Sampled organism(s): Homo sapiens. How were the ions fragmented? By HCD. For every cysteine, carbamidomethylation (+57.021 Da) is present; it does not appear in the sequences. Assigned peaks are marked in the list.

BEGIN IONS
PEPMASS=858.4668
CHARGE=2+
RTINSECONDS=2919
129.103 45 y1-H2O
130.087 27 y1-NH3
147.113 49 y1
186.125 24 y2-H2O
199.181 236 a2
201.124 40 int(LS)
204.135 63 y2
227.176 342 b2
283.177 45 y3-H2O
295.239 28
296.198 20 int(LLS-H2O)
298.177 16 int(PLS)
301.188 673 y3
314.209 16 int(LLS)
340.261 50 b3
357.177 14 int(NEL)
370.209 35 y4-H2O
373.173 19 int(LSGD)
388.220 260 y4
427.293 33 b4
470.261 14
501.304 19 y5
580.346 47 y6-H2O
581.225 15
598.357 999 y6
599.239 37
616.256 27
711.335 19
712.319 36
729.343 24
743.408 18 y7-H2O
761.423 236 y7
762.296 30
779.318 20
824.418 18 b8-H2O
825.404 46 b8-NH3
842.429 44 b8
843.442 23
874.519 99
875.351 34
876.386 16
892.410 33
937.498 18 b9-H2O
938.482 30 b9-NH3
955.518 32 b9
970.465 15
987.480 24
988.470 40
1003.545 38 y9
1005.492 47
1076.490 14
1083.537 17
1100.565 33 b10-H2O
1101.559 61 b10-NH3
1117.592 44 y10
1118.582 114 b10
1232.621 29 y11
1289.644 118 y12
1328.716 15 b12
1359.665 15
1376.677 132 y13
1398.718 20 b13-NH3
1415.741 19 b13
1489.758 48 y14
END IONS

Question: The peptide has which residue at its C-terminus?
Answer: The residue is lysine (K).

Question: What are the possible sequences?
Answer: {"LLLSGDNELYPLSPGK": "high, 99%"}

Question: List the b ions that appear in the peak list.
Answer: b2, b3, b4, b8, b9, b10, b12 and b13.

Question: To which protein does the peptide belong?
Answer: Oxysterol-binding protein-related protein 5 (OSBPL5, Q9H0X9), residues 32 to 47.